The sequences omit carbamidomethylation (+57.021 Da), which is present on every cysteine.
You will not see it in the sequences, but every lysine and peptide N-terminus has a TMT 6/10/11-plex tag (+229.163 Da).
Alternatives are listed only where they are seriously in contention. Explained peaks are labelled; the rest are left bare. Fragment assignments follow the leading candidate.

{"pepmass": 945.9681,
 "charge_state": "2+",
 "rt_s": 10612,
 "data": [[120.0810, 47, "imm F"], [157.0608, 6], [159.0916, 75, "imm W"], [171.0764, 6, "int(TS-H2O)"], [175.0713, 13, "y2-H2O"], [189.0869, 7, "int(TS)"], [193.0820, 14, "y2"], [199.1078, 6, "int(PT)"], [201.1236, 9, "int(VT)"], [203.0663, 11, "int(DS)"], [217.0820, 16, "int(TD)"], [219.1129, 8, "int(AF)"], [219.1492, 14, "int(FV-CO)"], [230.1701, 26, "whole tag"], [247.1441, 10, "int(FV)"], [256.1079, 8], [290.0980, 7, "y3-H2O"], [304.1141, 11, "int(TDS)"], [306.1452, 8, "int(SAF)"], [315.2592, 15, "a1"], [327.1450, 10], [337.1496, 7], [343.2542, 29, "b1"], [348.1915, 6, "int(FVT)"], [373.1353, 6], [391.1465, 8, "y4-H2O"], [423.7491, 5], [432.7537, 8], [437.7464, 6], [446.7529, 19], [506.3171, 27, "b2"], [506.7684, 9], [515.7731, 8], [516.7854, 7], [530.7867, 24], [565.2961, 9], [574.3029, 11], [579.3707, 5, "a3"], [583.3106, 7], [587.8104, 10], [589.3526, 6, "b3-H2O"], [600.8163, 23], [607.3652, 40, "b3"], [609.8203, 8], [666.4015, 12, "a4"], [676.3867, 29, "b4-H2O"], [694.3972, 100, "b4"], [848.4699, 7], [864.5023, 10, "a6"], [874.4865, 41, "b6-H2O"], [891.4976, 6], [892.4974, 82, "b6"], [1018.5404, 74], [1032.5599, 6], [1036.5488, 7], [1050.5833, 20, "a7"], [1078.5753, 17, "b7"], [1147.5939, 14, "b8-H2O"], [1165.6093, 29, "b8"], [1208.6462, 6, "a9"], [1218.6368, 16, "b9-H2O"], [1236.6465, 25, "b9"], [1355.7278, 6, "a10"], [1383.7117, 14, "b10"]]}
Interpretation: IYTSPTWSAFVTDSS [99%]
Formula: C84[13C]4H128N17[15N]O28
Calculated monoisotopic mass: 1889.9250 Da
Error: -1.8 ppm
Backbone bonds with an ion: 10 of 14
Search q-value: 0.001
Organism: Homo sapiens
Stretches of unproven order: P5-T6, V11-D13

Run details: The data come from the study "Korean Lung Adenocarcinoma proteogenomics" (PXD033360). This sample is of Homo sapiens origin. Digestion enzyme: trypsin. Instrument = Q Exactive; fragmentation = HCD.